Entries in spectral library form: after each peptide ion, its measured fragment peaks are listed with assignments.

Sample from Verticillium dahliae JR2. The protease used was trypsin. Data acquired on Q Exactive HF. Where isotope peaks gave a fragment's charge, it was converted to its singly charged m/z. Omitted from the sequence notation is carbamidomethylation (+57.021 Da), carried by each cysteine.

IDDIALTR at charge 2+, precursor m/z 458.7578
803.427 ... 23 y7
785.399 ... 1
703.409 ... 10
688.399 ... 22 y6
685.395 ... 1
615.335 ... 6
590.324 ... 6
586.330 ... 1
573.372 ... 13 y5
477.241 ... 10
469.234 ... 1
466.251 ... 1
411.221 ... 1
389.248 ... 4 y3
344.145 ... 13 b3
312.165 ... 1
300.154 ... 1 internal DIA
299.064 ... 2
295.102 ... 1
276.165 ... 1 y2
273.135 ... 4
259.141 ... 4 y2-NH3
233.632 ... 1
230.080 ... 1
229.119 ... 14 b2
227.175 ... 1
227.105 ... 1
224.737 ... 2
215.138 ... 1 internal LT
213.159 ... 11
201.123 ... 17 a2
199.181 ... 4
197.128 ... 1 internal LT-H2O
185.165 ... 15
183.113 ... 6
175.119 ... 13 y1
159.092 ... 3
158.093 ... 1 y1-NH3
157.134 ... 5
147.113 ... 1
143.118 ... 3
136.075 ... 7
129.103 ... 6
120.081 ... 6
115.087 ... 2
113.072 ... 1
110.072 ... 5
102.056 ... 1
101.071 ... 2
86.097 ... 100 imm. L/I
84.081 ... 4
84.045 ... 4
74.061 ... 3 imm. T
72.081 ... 15
70.066 ... 11
69.071 ... 2
Probability correct: 99%